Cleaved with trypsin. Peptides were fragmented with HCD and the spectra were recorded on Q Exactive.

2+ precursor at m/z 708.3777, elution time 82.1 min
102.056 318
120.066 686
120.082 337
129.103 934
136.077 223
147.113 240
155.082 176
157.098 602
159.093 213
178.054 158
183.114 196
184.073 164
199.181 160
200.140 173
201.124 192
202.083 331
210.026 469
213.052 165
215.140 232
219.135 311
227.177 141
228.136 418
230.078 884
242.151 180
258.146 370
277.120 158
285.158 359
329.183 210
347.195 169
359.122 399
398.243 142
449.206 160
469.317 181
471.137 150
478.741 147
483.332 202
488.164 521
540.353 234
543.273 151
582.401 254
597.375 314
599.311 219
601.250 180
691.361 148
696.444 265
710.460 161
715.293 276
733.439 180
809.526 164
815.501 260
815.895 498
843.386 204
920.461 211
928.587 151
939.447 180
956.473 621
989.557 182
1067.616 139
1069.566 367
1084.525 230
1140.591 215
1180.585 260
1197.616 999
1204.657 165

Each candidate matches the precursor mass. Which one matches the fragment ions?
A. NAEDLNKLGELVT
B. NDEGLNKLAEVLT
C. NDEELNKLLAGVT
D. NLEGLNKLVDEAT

C
Per candidate, the matched b and y ions number 5 for A, 4 for B, 17 for C and 2 for D.

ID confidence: high, 99%
Peaks accounted for: 120.066 -> y1, 219.135 -> y2, 347.195 -> y4, 815.501 -> y8, 928.587 -> y9, 230.078 -> b2, 359.122 -> b3, 488.164 -> b4, 601.250 -> b5, 715.293 -> b6, 843.386 -> b7, 956.473 -> b8, 478.741 -> b8++, 1069.566 -> b9, 1140.591 -> b10, 1197.616 -> b11, 599.311 -> b11++, 102.056 -> y1-H2O, 201.124 -> y2-H2O, 258.146 -> y3-H2O, 329.183 -> y4-H2O, 213.052 -> b2-NH3, 471.137 -> b4-NH3, 939.447 -> b8-NH3, 1180.585 -> b11-NH3, 202.083 -> a2, 129.103 -> int(GV-CO), 157.098 -> int(GV), 199.181 -> int(LL-CO), 200.140 -> int(LN-CO), 227.177 -> int(LL), 228.136 -> int(LN), 242.151 -> int(LAG), 469.317 -> int(LNKL)